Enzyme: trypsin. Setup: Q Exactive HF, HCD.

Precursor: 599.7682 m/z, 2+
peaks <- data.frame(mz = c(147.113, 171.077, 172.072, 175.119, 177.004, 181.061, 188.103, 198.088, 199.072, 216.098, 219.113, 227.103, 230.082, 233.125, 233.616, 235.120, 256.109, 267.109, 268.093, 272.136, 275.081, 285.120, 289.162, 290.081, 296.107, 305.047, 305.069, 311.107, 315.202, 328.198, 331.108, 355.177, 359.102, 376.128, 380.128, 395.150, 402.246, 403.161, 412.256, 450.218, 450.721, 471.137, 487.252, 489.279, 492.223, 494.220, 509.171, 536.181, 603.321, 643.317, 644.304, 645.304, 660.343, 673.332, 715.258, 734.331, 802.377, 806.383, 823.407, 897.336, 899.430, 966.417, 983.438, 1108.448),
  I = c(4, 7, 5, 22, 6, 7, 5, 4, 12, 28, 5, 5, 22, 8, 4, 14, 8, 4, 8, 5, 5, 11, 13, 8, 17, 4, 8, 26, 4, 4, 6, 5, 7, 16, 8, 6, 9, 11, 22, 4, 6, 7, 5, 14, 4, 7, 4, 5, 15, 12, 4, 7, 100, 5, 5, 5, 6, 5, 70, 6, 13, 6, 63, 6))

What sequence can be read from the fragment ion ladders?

The neutral mass of the precursor (m/z 599.7682, 2+) is 1197.522 Da.

Reading the y ions from the C-terminus, with water plus a proton (19.018) as the start:
y1 175.119: +156.101 = R
y2 289.162: +114.043 = N
y3 402.246: +113.084 = L/I
y4 489.279: +87.033 = S
y5 603.321: +114.042 = N
y6 660.343: +57.022 = G
y7 823.407: +163.064 = Y
y8 983.438: +160.031 = C(+57.02)
MH+ - last y ion: 215.09 = a gap consistent with N + T, or Q + S

b fragments, read from the N-terminus, starting with one proton (1.007):
b2 216.098: +215.091 = a gap consistent with N + T, or Q + S
b3 376.128: +160.030 = C(+57.02)

The steps fix [215.091]C[+57.0215]YGNSLNR, where a mass stands for residues that they leave open. L = Leu or Ile.

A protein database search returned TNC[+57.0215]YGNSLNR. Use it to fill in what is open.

215.091 Da is TN, whose residues add up to 215.091.
Its calculated mass is 1197.520 Da, and the precursor gives 1197.522.

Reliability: firm
Marked peaks: 660.343 -> y6, 823.407 -> y7, 983.438 -> y8, 216.098 -> b2, 175.119 -> y1, 376.128 -> b3, 603.321 -> y5, 489.279 -> y4, 289.162 -> y2, 199.072 -> b2-NH3, 643.317 -> y6-NH3, 402.246 -> y3, 359.102 -> b3-NH3, 966.417 -> y8-NH3, 272.136 -> y2-NH3, 806.383 -> y7-NH3, 275.081 -> int NC[+57.0215], 172.072 -> int GN, 188.103 -> a2, 198.088 -> b2-H2O, 492.223 -> y8++